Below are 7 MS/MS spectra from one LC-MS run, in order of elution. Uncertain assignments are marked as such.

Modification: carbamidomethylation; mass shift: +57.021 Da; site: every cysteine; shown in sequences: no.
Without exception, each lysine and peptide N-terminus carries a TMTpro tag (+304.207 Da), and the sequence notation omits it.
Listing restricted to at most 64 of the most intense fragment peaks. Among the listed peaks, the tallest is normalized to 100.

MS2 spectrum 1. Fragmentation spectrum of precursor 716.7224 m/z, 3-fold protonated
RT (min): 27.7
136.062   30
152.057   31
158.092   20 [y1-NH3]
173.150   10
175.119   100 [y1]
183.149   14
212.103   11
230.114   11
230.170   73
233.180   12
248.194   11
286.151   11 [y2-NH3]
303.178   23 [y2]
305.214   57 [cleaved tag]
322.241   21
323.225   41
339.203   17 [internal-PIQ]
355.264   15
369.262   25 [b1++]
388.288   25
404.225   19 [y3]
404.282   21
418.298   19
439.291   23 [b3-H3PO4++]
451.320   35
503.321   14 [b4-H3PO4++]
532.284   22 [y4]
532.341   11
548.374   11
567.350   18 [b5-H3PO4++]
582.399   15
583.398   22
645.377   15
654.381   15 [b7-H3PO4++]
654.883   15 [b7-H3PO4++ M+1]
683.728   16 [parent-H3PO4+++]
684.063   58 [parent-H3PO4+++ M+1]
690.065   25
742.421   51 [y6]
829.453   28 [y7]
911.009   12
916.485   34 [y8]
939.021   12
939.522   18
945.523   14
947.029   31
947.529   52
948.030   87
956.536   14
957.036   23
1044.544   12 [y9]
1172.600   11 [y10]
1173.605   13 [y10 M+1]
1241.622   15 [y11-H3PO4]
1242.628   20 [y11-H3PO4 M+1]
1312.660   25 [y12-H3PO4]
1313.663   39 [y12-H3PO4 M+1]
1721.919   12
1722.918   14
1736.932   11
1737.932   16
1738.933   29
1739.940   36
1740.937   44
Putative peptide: KAS(ph)QQSSPIQTQR picked at isotope +1 (0.99)
Elemental formula: C75[13C]14H154N23[15N]4O31P
Cleavages seen: 10 of 12
Observed mass: 2147.145 Da (M+1 peak)
Stretches of unproven order: A2-S3, P8-I9

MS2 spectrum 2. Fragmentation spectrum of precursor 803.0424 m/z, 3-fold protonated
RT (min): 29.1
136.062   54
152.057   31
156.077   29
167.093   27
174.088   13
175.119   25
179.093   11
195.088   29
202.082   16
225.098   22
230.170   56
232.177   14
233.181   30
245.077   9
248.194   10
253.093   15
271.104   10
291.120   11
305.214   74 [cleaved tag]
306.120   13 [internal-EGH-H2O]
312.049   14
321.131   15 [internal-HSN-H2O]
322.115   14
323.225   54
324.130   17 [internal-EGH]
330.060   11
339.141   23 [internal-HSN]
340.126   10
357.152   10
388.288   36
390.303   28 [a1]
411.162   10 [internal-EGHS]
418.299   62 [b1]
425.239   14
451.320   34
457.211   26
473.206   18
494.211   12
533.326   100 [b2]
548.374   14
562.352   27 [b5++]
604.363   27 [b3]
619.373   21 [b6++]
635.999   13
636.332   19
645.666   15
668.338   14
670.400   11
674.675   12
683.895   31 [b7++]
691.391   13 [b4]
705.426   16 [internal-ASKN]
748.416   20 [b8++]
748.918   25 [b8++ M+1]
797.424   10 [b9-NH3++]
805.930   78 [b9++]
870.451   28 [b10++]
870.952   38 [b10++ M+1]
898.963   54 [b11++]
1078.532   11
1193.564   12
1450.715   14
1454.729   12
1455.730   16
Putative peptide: IDASKNEEDEGHSNS(ph)S (0.60); alternatively IDASKNEEDEGHS(ph)NSS (0.30); alternatively something unlisted (0.10)
Observed mass: 2406.105 Da

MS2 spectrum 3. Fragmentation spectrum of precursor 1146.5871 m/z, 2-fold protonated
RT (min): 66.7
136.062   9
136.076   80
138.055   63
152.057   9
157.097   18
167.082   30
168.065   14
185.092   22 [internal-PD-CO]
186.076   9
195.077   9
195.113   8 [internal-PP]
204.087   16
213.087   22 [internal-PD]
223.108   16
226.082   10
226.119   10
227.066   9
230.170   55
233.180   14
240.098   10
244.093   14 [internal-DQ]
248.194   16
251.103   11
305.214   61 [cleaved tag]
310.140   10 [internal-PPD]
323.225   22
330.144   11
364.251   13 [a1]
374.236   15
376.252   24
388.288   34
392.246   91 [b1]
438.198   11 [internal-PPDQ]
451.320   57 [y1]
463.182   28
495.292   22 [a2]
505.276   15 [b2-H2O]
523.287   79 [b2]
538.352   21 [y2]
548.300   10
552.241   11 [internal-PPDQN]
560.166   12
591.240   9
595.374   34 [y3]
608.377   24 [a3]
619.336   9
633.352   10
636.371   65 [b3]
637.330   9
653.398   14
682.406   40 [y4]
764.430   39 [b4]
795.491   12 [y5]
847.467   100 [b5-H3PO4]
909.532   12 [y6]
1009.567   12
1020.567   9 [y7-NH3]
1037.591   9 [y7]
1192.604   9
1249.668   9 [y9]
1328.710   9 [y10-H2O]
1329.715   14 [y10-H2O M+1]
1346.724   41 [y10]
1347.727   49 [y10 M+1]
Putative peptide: SMLQT(ph)PPDQNLSGSK picked at isotope +1 (0.99)
Elemental formula: C82[13C]14H162N21[15N]4O34PS
Cleavages seen: 13 of 14
Observed mass: 2291.160 Da (M+1 peak)
Stretches of unproven order: P7-D8

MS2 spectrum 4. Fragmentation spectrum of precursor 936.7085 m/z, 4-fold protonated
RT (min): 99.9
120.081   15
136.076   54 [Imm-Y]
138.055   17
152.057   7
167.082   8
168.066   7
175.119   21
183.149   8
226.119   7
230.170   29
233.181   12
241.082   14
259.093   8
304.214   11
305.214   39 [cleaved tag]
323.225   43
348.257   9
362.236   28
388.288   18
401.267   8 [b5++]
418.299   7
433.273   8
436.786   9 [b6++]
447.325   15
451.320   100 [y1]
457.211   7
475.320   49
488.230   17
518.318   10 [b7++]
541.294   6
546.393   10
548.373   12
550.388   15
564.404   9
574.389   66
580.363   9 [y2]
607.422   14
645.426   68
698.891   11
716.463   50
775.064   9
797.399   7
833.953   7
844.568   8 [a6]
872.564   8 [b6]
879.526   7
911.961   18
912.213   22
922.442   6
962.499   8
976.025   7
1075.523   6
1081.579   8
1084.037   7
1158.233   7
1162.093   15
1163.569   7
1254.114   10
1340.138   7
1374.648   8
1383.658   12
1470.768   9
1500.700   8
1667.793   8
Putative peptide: RGLVAAYS(ph)GDSDNEEELVERLESEEEK picked at isotope +2 (0.20); alternatively RGLVAAYSGDS(ph)DNEEELVERLESEEEK picked at isotope +2 (0.20); alternatively RGLVAAYSGDSDNEEELVERLES(ph)EEEK picked at isotope +2 (0.10); alternatively RGLVAAYS(ph)GDSDN(deam)EEELVERLESEEEK picked at isotope +1 (0.05); alternatively something unlisted (0.45)
Observed mass: 3742.805 Da (M+2 peak)

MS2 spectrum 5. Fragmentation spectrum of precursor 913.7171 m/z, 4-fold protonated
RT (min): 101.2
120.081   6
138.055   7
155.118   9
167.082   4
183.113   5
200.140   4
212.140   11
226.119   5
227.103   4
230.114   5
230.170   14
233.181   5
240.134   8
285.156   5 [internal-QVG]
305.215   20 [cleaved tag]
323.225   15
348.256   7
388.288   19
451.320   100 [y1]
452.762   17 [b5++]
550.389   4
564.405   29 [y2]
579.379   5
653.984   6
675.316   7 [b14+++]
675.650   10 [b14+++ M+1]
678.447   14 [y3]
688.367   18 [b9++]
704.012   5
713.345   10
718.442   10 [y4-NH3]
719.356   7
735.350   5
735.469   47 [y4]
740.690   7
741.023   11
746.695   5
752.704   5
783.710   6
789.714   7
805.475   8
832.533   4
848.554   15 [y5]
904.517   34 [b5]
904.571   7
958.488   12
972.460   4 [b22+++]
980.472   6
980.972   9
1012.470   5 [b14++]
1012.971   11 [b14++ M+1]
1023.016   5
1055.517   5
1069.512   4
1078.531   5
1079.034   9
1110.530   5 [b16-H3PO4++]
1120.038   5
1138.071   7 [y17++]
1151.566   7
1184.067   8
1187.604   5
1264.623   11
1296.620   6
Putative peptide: RITNDAREDEM(ox)EENLT(ph)QVGSILGNLK picked at isotope +2 (0.70); alternatively RITNDAREDEM(ox)EENLTQVGS(ph)ILGNLK picked at isotope +2 (0.20); alternatively something unlisted (0.10)
Observed mass: 3650.839 Da (M+2 peak)

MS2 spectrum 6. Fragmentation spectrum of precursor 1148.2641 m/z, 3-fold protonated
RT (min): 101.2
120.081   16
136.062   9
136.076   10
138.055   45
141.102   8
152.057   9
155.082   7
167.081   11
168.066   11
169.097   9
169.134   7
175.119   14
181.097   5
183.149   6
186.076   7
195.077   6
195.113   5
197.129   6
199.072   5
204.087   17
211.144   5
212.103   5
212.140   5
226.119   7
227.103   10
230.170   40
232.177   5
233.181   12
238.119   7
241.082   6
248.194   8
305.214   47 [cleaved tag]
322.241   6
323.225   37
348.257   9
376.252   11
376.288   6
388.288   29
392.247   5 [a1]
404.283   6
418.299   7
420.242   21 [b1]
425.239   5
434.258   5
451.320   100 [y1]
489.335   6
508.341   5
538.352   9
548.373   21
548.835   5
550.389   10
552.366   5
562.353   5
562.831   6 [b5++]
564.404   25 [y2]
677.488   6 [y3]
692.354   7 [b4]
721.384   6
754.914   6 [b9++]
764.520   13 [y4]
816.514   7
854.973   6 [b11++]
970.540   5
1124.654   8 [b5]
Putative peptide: DSGQKPASESLVDETS(ph)DIESLLK picked at isotope +2 (0.55); alternatively DSGQKPASESLVDET(ph)SDIESLLK picked at isotope +2 (0.25); alternatively something unlisted (0.20)
Observed mass: 3441.770 Da (M+2 peak)

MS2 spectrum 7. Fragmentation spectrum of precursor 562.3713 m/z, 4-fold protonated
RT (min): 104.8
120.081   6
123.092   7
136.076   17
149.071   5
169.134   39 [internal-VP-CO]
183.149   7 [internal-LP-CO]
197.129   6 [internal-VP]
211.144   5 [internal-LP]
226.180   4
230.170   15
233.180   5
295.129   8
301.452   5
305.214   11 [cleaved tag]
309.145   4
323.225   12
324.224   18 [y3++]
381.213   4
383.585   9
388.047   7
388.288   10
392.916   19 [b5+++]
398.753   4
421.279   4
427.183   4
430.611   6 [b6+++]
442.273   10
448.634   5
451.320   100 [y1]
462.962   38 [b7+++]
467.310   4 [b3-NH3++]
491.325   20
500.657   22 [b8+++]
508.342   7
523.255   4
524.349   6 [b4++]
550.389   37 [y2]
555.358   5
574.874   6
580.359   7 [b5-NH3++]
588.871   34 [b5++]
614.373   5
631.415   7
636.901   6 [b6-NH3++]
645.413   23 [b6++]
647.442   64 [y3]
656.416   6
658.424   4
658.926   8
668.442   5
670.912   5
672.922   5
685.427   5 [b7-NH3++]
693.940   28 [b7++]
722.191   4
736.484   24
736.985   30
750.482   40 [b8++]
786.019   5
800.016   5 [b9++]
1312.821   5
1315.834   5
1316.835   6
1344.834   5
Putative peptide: RKGPELPLVPVK picked at isotope +1 (0.99)
Elemental formula: C86[13C]21H184N20[15N]6O24
Cleavages seen: 8 of 11
Observed mass: 2245.456 Da (M+1 peak)
Stretches of unproven order: R1-P4

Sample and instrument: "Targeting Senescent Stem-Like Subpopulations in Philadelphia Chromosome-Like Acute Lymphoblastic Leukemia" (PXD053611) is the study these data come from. This sample is of Mus musculus origin. Cells were lysed, digested, desalted and labelled with TMT16, then pooled. The pool was separated by high-pH HPLC into 40 fractions concatenated to 20. Phosphopeptides were enriched with TiO2 and analysed on a Q Exactive HF. Sample conditions: run type: fraction series; material: leukemia cells from xenograft; health: CRLF2-rearranged Ph-like B-cell acute lymphoblastic leukemia; treatment: ruxolitinib in vivo; extract: TiO2 phosphopeptide enrichment; mixed channels: ruxolitinib 0, 3, 7, 28, 56 days in two xenograft models; fraction: 16. Digestion protease: trypsin. Instrument = Q Exactive HF; fragmentation = HCD.